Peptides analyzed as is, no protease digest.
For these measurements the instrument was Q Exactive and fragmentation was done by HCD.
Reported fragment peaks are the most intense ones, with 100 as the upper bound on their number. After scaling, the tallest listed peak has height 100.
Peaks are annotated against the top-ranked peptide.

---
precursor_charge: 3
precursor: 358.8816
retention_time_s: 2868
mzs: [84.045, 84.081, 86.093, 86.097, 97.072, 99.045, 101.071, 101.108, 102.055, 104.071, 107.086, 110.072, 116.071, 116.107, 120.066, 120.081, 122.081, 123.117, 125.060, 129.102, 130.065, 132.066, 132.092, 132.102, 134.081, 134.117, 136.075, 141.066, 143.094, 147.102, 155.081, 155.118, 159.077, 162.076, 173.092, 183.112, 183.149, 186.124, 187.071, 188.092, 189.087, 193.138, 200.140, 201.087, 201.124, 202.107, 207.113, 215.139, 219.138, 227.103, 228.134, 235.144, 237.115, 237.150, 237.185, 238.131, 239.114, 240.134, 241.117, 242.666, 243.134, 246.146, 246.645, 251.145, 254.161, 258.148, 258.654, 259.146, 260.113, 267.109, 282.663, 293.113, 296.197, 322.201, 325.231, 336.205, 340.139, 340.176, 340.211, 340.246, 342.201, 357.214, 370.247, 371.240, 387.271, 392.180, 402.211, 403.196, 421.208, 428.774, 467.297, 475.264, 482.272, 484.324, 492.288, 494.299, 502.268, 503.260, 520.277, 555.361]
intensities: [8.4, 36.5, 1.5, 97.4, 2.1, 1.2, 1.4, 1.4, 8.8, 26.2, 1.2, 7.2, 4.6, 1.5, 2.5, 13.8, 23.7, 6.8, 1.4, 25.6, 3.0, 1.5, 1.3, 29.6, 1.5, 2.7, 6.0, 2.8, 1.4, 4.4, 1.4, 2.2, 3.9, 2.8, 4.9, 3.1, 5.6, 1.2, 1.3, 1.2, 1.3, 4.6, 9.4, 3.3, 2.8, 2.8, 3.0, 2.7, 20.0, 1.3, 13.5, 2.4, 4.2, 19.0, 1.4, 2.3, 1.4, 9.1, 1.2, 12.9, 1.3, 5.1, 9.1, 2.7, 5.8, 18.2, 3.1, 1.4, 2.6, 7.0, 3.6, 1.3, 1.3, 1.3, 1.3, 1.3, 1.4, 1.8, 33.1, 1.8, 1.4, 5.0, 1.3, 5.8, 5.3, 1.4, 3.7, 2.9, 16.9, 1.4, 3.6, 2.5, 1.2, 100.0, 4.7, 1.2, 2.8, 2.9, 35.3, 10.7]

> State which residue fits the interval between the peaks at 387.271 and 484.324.
Gap 97.053: proline (P), residue mass 97.053.

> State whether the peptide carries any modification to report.
The answer is no.

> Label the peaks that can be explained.
84.05 = E-18 immonium; 84.08 = K-17 immonium; 86.10 = L/I immonium; 101.11 = a1; 102.06 = E immonium; 132.10 = y1; 136.08 = Y immonium; 240.13 = b2-18; 241.12 = b2-17; 242.67 = y4^2+; 254.16 = internal PR; 258.15 = b2; 293.11 = internal EY; 370.25 = y3-17; 387.27 = y3; 392.18 = internal EYV; 403.20 = b3-18; 421.21 = b3; 467.30 = y4-17; 484.32 = y4; 502.27 = b4-18; 520.28 = b4; 555.36 = y5

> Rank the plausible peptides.
KEYVAPRVL - 0.99

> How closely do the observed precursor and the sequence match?
That is an error of -0.3 ppm, since the calculated m/z is 358.8817.

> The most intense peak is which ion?
m/z 484.324 is due to y4, that is, the last 4 residues (PRVL), charge 1+.

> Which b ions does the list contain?
b2, b3 and b4.

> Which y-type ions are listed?
y1, y3, y4 and y5.